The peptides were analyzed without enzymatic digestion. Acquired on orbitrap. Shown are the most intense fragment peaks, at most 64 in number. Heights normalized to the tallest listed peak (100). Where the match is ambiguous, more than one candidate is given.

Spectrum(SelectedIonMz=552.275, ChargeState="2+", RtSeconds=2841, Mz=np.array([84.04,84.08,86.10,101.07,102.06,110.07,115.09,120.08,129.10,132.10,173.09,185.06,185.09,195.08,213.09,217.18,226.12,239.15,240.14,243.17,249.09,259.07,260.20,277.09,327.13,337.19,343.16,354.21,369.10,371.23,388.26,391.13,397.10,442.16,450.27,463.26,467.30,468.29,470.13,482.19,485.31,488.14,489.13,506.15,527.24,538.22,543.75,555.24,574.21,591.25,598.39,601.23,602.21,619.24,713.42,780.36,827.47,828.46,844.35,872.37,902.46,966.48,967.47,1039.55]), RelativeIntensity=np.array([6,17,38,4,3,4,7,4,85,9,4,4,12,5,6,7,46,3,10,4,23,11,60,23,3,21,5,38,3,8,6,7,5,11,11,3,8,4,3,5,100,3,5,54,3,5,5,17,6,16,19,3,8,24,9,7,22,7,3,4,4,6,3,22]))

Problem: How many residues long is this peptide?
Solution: The peptide is 9 residues long.

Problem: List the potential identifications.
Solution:
  M[+15.9949]ENDLPQKI [99%]

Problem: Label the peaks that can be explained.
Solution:
| m/z | ion |
|---|---|
| 132.10 | y1 |
| 260.20 | y2 |
| 388.26 | y3 |
| 485.31 | y4 |
| 598.39 | y5 |
| 713.42 | y6 |
| 827.47 | y7 |
| 277.09 | b2 |
| 391.13 | b3 |
| 506.15 | b4 |
| 619.24 | b5 |
| 844.35 | b7 |
| 243.17 | y2-NH3 |
| 371.23 | y3-NH3 |
| 467.30 | y4-H2O |
| 468.29 | y4-NH3 |
| 213.09 | b2-CH4SO |
| 259.07 | b2-H2O |
| 327.13 | b3-CH4SO |
| 442.16 | b4-CH4SO |
| 488.14 | b4-H2O |
| 489.13 | b4-NH3 |
| 555.24 | b5-CH4SO |
| 601.23 | b5-H2O |
| 602.21 | b5-NH3 |
| 780.36 | b7-CH4SO |
| 249.09 | a2 |
| 591.25 | a5 |
| 226.12 | int. PQ |
| 343.16 | int. NDL |
| 354.21 | int. PQK |
| 84.04 | imm E-H2O |
| 84.08 | imm K-NH3 |
| 86.10 | imm L/I |
| 101.07 | imm Q |
| 102.06 | imm E |

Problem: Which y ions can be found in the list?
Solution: y1, y2, y3, y4, y5, y6 and y7.

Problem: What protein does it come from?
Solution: Lymphocyte function-associated antigen 3 (CD58, P19256), residues 177 to 185.